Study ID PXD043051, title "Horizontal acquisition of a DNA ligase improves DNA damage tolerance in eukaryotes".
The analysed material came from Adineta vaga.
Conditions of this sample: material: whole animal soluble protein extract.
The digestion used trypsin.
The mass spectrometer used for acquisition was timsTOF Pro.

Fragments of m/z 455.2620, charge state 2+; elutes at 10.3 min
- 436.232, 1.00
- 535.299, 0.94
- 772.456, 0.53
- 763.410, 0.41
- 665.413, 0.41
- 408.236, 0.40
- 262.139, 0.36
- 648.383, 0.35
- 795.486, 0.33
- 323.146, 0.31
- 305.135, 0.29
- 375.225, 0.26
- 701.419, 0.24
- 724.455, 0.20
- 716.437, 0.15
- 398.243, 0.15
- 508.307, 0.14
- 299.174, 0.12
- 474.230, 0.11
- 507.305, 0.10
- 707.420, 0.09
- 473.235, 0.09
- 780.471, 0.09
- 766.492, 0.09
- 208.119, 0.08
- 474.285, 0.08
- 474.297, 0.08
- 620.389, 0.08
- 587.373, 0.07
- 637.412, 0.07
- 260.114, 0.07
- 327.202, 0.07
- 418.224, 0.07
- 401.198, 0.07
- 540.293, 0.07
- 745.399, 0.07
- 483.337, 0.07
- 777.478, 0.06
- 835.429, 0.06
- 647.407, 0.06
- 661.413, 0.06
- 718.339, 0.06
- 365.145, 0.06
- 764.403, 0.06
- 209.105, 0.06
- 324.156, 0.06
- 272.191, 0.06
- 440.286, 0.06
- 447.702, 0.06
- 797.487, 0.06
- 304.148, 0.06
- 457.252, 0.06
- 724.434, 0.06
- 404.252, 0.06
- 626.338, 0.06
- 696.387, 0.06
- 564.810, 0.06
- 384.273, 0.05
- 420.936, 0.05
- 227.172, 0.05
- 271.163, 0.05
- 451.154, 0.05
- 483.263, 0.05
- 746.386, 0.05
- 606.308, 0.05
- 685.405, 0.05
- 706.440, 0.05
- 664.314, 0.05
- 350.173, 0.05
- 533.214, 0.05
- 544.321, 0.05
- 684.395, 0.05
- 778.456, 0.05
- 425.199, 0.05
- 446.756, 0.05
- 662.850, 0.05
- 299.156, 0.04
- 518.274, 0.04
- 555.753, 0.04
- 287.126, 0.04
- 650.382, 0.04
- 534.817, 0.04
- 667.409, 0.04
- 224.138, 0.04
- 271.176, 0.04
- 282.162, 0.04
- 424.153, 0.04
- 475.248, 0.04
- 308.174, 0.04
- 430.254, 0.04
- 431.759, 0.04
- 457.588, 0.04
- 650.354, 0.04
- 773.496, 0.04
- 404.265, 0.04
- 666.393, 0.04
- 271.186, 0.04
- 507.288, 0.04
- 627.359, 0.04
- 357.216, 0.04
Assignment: HANIVLDK
Confidence: secure, 99%
Modified residues: none | Explained intensity: 55% | Bond coverage: 7 of 7 | Measured neutral mass: 908.509 Da
Ion assignments:
* 209.105 = b2
* 262.139 = y2
* 299.174 = int ANI
* 305.135 = b3-H2O
* 323.146 = b3
* 327.202 = int NIV
* 357.216 = y3-H2O
* 375.225 = y3
* 398.243 = int ANIV
* 408.236 = a4
* 418.224 = b4-H2O
* 436.232 = b4
* 440.286 = int NIVL
* 474.297 = y4
* 507.305 = a5
* 518.274 = b5-NH3
* 535.299 = b5
* 587.373 = y5
* 620.389 = a6
* 648.383 = b6
* 684.395 = y6-NH3
* 701.419 = y6
* 745.399 = b7-H2O
* 746.386 = b7-NH3
* 763.410 = b7
* 772.456 = y7